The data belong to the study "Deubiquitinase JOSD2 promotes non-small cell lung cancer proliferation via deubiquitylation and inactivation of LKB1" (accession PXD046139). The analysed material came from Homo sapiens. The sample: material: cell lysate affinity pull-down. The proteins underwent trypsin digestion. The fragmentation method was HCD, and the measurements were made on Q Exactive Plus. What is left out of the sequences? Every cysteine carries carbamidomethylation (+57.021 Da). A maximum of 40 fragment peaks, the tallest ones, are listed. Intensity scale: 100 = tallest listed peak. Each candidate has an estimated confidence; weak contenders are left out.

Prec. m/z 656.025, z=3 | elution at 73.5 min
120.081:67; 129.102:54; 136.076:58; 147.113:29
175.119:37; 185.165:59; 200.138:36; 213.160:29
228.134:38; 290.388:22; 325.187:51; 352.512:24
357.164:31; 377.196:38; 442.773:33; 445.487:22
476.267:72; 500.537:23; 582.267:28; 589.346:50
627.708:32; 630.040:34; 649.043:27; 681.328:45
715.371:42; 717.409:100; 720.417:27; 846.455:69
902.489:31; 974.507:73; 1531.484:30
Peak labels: 175.119: y1 +R, 377.196: y3 +MA, 476.267: y4 +V, 589.346: y5 +I, 717.409: y7 +GA, 846.455: y8 +E, 974.507: y9 +Q, 715.371: y13^2, 213.160: b2 +VL, 185.165: a2, 200.138: int NL-28, 228.134: int NL, 325.187: int LPN, 582.267: int PNLPC
Hits:
* VLPNLPCVVQEGAIVMAR [almost certain, 99%]
Modifications: only the fixed ones
Elemental formula: C86H148N24O24S2
Calculated monoisotopic mass: 1965.0540 Da
Share of listed intensity explained: 55%
Bond coverage: 9 of 17
Organism: Homo sapiens
Order not fixed by the main ion series: V1-L2, P3-L5, P6-V9, G12-A13, M16-A17